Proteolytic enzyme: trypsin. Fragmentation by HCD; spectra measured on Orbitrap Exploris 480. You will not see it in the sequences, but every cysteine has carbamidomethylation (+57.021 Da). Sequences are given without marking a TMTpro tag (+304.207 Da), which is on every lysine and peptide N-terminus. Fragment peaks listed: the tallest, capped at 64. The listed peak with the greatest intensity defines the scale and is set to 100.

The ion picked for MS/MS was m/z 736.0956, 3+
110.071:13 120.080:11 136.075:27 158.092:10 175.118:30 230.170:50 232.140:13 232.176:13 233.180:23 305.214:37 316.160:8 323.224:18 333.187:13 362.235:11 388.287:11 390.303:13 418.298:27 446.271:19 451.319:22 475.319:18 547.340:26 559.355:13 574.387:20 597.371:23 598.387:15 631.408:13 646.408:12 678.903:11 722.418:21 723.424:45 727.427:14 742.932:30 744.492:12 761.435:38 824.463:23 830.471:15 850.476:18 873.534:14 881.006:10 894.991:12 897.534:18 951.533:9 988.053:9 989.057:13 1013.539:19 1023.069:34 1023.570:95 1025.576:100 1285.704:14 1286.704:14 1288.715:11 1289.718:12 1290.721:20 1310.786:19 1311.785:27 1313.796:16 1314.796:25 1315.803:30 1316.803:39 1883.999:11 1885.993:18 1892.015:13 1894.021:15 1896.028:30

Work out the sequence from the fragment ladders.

With m/z 736.0956 and charge 3+, the precursor has a neutral mass of 2205.265 Da.

y series from the C-terminal end, starting value H2O + H+ (19.018):
y1 175.118: +156.100 = R
y2 232.140: +57.022 = G
y3 333.187: +101.047 = T
y4 446.271: +113.084 = L/I
y5 559.355: +113.084 = L/I
y6 722.418: +163.063 = Y
y7 850.476: +128.058 = Q
y8 1013.539: +163.063 = Y
Mass difference, last y ion to MH+: 1192.73 = a stretch that the mass alone does not identify

With a proton (1.007) as the starting point, the b ladder from the N-terminus reads:
b1 418.298: +417.291 = L/I with the terminal +304.21
b2 547.340: +129.042 = E
b3 646.408: +99.068 = V
b4 761.435: +115.027 = possibly D

Between the cleavages of b 761.435 and y 1013.539, by the precursor mass: 432.31 = K(+304.21)

What the steps support is LEV(115.027 Da)KYQYLLTGR; they leave the rest open. Any L could be I.

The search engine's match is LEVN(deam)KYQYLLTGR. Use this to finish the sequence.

115.027 = N(deam) (calculated 115.027)
Peptide mass: 2205.265 Da (calculated).

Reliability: 99%
Explained peaks: 175.118 is y1; 232.140 is y2; 333.187 is y3; 446.271 is y4; 559.355 is y5; 722.418 is y6; 850.476 is y7; 1013.539 is y8; 723.424 is y9^2+; 830.471 is y11^2+; 894.991 is y12^2+; 418.298 is b1; 547.340 is b2; 646.408 is b3; 761.435 is b4; 597.371 is b5^2+; 678.903 is b6^2+; 742.932 is b7^2+; 824.463 is b8^2+; 881.006 is b9^2+; 158.092 is y1-NH3; 316.160 is y3-NH3; 390.303 is a1; 136.075 is Imm-Y; 305.214 is whole tag